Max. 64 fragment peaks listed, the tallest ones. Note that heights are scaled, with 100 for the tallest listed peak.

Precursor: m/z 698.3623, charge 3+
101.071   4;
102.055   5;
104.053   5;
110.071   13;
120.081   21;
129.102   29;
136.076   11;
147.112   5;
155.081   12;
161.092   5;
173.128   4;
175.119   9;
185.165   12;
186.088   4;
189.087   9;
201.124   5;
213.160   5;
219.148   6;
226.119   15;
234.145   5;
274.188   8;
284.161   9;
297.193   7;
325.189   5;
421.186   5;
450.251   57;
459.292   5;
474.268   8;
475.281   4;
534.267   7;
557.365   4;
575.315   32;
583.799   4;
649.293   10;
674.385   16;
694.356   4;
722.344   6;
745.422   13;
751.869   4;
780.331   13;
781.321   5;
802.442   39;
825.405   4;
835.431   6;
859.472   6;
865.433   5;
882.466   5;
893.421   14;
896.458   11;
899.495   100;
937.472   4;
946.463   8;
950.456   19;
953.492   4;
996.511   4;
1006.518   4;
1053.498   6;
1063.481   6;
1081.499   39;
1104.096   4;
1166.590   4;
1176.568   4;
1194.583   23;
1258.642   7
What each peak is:
ion	m/z
E immonium	102.06
M immonium	104.05
H immonium	110.07
PG internal	155.08
a2	161.09
SL-CO internal	173.13
y1	175.12
b2	189.09
SL internal	201.12
PGA internal	226.12
y2	274.19
b3-H2O	284.16
PGAV internal	325.19
PDAH internal	421.19
y9++	450.25
y4	474.27
PDAHI internal	534.27
y5	575.32
PDAHID internal	649.29
y6	674.39
a7	694.36
b7	722.34
y7	745.42
y8	802.44
b8	835.43
y9-NH3	882.47
y17++	896.46
y9	899.50
b9	950.46
y19++	996.51
a10	1053.50
b10-H2O	1063.48
b10	1081.50
a11	1166.59
b11-H2O	1176.57
b11	1194.58
y12	1258.64
Potential peptides: {"TSLPDAHIDMIPGAVTAEVR": 0.99}
PTMs: none
Calculated mass: 2092.0623 Da
Error: +1.3 ppm
Matched intensity: 73%
Cleavages seen: 15 of 19
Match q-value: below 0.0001
Protein: HNH Cas9-type domain-containing protein (Amuc_2010, B2UP49)
Location: 777-796
Order taken from the database: P4-H7, A17-E18

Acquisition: The biological source of the sample is Akkermansia muciniphila ATCC BAA-835. Experimental condition: strain: MucT (ATCC BAA-835); material: cells; medium: basal medium; treatment: vehicle control; time: 12 h. The sample was digested using trypsin. The fragmentation method was HCD, and the measurements were made on Orbitrap Exploris 480.